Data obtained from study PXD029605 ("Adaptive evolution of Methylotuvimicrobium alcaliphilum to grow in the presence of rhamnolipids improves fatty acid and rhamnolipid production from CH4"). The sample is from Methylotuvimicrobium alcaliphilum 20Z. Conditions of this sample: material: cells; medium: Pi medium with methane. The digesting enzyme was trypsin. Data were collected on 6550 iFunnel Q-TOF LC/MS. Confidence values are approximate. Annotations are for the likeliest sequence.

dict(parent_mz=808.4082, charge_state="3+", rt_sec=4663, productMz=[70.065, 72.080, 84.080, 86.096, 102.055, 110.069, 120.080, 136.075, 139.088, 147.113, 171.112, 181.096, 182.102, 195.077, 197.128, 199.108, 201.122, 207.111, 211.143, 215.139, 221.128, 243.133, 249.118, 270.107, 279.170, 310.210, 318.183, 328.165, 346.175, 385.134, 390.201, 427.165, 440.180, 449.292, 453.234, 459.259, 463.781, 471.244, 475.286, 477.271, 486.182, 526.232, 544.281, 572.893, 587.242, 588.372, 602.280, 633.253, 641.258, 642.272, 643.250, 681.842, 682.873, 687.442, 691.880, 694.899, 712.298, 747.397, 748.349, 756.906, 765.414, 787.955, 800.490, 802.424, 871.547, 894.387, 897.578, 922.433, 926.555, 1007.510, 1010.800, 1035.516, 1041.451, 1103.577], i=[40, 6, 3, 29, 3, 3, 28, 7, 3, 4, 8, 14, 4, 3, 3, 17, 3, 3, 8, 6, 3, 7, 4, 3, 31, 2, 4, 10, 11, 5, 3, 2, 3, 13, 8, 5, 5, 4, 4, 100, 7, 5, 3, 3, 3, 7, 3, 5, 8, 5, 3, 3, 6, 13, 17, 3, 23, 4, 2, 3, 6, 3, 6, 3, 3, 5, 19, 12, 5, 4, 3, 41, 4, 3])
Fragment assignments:
147.113  y1 +K
475.286  y5
588.372  y6 +I
687.442  y7 +V
897.578  y9 +PL
449.292  y9²⁺
691.880  y14²⁺
765.414  y15²⁺ +F
243.133  b2 +EL
471.244  b4 +LD
602.280  b5 +M
894.387  b7 +YE
1041.451  b8 +F
201.122  y4-NH3²⁺
682.873  y14-H2O²⁺
756.906  y15-NH3²⁺
453.234  b4-H2O
102.055  a1
215.139  a2
270.107  int(PGD)
310.210  int(PLV)
385.134  int(PGDD)
440.180  int(YEF)
486.182  int(PGDDT)
70.065  Imm-P
72.080  Imm-V
84.080  Imm-K-NH3
86.096  Imm-L/I
120.080  Imm-F
136.075  Imm-Y
Call: ELLDMYEFPGDDTPLVIGSALK (probable, 90%)
Molecular formula: C110H171N23O36S
Theoretical neutral mass: 2422.1978 Da
Error: +2.1 ppm
Explained intensity: 40%
Bond coverage: 10 of 21
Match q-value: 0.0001
Taxon: Methylotuvimicrobium alcaliphilum
Order taken from the database: E1-L2, L3-D4, Y6-E7, P9-T13, P14-L15, G18-L21